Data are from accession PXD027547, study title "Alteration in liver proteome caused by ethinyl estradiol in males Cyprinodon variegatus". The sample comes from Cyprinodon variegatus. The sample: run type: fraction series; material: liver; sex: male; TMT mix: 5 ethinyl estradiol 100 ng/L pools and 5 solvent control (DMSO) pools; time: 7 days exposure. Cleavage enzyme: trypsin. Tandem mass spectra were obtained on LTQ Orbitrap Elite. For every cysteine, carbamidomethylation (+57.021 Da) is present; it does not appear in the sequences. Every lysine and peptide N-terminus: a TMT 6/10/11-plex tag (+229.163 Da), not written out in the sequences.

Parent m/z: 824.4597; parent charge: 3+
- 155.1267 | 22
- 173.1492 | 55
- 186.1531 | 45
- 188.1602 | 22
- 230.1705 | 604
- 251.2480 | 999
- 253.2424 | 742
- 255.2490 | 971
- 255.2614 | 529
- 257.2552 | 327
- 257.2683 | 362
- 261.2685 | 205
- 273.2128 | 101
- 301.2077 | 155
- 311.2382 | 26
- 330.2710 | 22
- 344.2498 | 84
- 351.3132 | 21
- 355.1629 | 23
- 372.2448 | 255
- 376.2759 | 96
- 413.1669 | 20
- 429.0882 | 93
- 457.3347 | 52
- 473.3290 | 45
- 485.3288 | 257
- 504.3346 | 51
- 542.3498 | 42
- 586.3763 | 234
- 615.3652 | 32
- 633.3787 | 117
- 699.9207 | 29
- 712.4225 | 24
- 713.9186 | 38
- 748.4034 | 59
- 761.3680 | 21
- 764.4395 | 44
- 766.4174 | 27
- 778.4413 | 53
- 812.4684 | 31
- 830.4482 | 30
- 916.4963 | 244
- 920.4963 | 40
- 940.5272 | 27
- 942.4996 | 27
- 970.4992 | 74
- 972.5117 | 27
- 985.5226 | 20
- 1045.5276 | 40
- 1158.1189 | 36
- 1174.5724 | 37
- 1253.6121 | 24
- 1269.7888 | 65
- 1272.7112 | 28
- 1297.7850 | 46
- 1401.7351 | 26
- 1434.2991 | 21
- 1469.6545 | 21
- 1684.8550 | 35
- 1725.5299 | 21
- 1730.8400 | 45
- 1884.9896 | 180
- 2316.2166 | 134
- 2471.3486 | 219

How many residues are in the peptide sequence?
It contains 16 residues.

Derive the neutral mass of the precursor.
It comes to 2470.357 Da, via (m/z − 1.00728) × 3.

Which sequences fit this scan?
1. AALTPEQKEEPADEQK - 99%

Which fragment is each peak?
cleaved tag = 230.1705, a(1) = 273.2128, b(1) = 301.2077, a(2) = 344.2498, internal PEQ = 355.1629, b(2) = 372.2448, y(1) = 376.2759, internal EPAD = 413.1669, a(3) = 457.3347, b(3) = 485.3288, y(2) = 504.3346, b(4) = 586.3763, y(3)-H2O = 615.3652, y(3) = 633.3787, internal PEQK = 712.4225, b(9)++ = 713.9186, y(4) = 748.4034, y(9)++ = 766.4174, b(10)++ = 778.4413, b(6) = 812.4684, y(10)++ = 830.4482, y(6) = 916.4963, b(7) = 940.5272, internal PEQKEE = 970.4992, y(7) = 1045.5276, y(8) = 1174.5724, a(8) = 1269.7888, b(8) = 1297.7850, parent = 2471.3486

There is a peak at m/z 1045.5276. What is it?
That peak, m/z 1045.5276, is y(7): the last 7 residues (EPADEQK), charge 1+.

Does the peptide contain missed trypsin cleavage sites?
1, located after K8.

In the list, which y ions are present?
y1, y2, y3, y4, y6, y7, y8, y9 and y10.